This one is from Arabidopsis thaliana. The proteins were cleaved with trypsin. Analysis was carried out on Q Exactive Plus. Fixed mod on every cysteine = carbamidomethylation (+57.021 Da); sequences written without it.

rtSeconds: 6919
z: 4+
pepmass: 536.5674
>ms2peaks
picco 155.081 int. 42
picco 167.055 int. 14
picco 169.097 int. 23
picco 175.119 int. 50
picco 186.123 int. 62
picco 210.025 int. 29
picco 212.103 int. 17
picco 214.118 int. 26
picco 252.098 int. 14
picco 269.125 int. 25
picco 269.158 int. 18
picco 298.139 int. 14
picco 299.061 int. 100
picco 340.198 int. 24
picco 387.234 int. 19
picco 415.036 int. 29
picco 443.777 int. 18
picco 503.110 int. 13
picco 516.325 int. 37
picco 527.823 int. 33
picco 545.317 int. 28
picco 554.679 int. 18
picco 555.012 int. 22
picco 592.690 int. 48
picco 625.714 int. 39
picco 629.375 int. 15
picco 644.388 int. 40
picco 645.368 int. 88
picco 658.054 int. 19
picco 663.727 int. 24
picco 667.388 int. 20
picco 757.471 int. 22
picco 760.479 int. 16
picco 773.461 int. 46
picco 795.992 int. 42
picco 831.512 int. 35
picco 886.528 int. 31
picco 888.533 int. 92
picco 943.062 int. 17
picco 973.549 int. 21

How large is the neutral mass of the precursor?
Using (m/z − 1.00728) × 4, the mass is 2142.240 Da.

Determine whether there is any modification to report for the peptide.
No modification to report.

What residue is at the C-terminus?
Arginine [R].

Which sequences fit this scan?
{"GPNVNAAVRPLPALKENVKR": 0.99}

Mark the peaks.
y1 +R 175.119; y4 +NVK 516.325; y5 +E 645.368; y6 +K 773.461; y6++ 387.234; y7++ +L 443.777; y9++ +PA 527.823; y13++ 760.479; y14++ +A 795.992; y15++ +A 831.512; y15+++ 554.679; y16++ +N 888.533; y16+++ 592.690; y17+++ +V 625.714; y18+++ +N 663.727; b2 +GP 155.081; b3 +N 269.125; b3-NH3 252.098; int(PA) 169.097; int(NV-CO) 186.123; int(PN) 212.103; int(NV) 214.118; y15+++ M+1 555.012

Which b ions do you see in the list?
b2 and b3.

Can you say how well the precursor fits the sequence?
Referenced to the computed m/z of 536.5669, the error is +0.9 ppm.

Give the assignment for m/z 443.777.
Ion: y7++. m/z: 443.777. Corresponds to the last 7 residues (LKENVKR), charge 2+.